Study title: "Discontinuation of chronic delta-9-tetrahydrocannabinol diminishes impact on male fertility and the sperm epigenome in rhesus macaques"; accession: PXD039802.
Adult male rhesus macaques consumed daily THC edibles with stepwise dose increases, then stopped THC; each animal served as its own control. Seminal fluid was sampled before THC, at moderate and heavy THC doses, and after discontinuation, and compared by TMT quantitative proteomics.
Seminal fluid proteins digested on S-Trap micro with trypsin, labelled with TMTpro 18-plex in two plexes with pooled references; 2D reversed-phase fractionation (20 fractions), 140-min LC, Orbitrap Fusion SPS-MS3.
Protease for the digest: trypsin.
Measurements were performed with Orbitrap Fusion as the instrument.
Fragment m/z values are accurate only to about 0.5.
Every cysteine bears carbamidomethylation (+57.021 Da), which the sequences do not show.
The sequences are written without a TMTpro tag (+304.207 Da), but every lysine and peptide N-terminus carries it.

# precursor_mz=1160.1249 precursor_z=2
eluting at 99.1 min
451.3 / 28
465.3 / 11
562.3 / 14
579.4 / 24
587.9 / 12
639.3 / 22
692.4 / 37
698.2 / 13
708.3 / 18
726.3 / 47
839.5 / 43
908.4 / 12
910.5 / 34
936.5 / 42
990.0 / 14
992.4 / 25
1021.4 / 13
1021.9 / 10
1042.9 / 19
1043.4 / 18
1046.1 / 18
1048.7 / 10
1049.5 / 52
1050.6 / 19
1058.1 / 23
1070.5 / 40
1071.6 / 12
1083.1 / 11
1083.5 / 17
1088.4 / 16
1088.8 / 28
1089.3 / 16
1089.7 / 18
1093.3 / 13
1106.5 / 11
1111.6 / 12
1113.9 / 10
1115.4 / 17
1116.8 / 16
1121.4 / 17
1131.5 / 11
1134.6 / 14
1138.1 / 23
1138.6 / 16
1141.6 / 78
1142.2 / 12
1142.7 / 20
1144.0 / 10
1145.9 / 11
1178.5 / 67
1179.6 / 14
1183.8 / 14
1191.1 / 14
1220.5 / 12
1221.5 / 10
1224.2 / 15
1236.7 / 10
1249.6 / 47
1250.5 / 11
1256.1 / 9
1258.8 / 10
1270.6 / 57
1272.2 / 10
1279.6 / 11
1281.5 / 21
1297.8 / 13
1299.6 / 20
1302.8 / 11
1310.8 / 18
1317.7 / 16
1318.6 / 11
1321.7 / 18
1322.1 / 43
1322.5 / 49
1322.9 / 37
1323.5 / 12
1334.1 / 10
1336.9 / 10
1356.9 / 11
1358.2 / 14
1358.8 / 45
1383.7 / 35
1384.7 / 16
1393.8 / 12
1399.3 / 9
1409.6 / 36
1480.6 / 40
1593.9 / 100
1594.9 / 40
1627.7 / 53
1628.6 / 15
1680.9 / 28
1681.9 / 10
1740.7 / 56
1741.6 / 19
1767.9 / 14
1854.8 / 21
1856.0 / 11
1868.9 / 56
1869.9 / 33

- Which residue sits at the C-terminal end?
  Lysine, K.

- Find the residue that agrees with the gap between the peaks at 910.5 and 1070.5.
  A residue mass of 160.0, that of cysteine (C) with carbamidomethylation, matches the observed gap of 160.0.

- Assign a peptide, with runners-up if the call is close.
  CSSSPLLEACAFLQK (0.99)

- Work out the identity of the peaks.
  y1 (451.3), b1 (465.3), y2-NH3 (562.3), y2 (579.4), b3 (639.3), y3 (692.4), a4 (698.2), b4-H2O (708.3), b4 (726.3), y4 (839.5), a6 (908.4), y5 (910.5), b6 (936.5), b7 (1049.5), b7 M+1 (1050.6), y6 (1070.5), y6 M+1 (1071.6), y7 (1141.6), b8 (1178.5), b8 M+1 (1179.6), b9 (1249.6), b9 M+1 (1250.5), y8 (1270.6), y9 (1383.7), y9 M+1 (1384.7), b10 (1409.6), b11 (1480.6), y11 (1593.9), y11 M+1 (1594.9), b12 (1627.7), b12 M+1 (1628.6), y12 (1680.9), y12 M+1 (1681.9), b13 (1740.7), b13 M+1 (1741.6), y13 (1767.9), y14 (1854.8), y14 M+1 (1856.0), b14 (1868.9), b14 M+1 (1869.9)

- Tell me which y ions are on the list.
  y1, y2, y3, y4, y5, y6, y7, y8, y9, y11, y12, y13 and y14.